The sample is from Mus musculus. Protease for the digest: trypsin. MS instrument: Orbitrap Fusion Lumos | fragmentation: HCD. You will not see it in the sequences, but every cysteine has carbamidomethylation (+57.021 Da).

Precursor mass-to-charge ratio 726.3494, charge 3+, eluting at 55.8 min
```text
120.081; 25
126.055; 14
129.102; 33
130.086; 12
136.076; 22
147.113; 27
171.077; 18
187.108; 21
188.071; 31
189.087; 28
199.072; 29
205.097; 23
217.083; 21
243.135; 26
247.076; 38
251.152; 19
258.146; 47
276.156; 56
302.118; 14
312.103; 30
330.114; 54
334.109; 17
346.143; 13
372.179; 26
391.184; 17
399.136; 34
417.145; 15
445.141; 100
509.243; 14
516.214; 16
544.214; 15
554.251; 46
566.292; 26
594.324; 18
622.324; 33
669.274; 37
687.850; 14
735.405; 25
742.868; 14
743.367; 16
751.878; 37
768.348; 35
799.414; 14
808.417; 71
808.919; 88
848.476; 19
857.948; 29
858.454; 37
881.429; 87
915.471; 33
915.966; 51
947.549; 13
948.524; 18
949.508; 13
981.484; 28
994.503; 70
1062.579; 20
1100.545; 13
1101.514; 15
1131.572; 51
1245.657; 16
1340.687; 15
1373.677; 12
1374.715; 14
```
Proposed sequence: ESMDVLEELHILVDYDEK
Match probability: 0.99
Runners-up: none found
Mods: none
Calculated mass: 2176.0246 Da
Error: +0.8 ppm
Explained intensity: 72%
Bonds covered: 15 of 17
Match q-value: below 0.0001
From protein: 4-hydroxyphenylpyruvate dioxygenase (Hpd, P49429)
Protein positions: 312-329
Protein's organism: Mus musculus
Measured neutral mass: 2176.026 Da
Order not shown by the fragments: E1-S2, E8-L9
Matched peaks:
147.113 → y1
276.156 → y2
391.184 → y3
554.251 → y4
669.274 → y5
768.348 → y6
881.429 → y7
994.503 → y8
1131.572 → y9
566.292 → y9^2+
1373.677 → y11
751.878 → y12^2+
808.417 → y13^2+
857.948 → y14^2+
915.471 → y15^2+
217.083 → b2
129.102 → y1-H2O
130.086 → y1-NH3
258.146 → y2-H2O
742.868 → y12-H2O^2+
743.367 → y12-NH3^2+
799.414 → y13-H2O^2+
199.072 → b2-H2O
330.114 → b3-H2O
445.141 → b4-H2O
544.214 → b5-H2O
189.087 → a2
243.135 → int LE
247.076 → int MD
251.152 → int LH
334.109 → int SMD
346.143 → int MDV
372.179 → int LEE
136.076 → Imm-Y
808.919 → y13^2+ iso1
858.454 → y14^2+ iso1
915.966 → y15^2+ iso1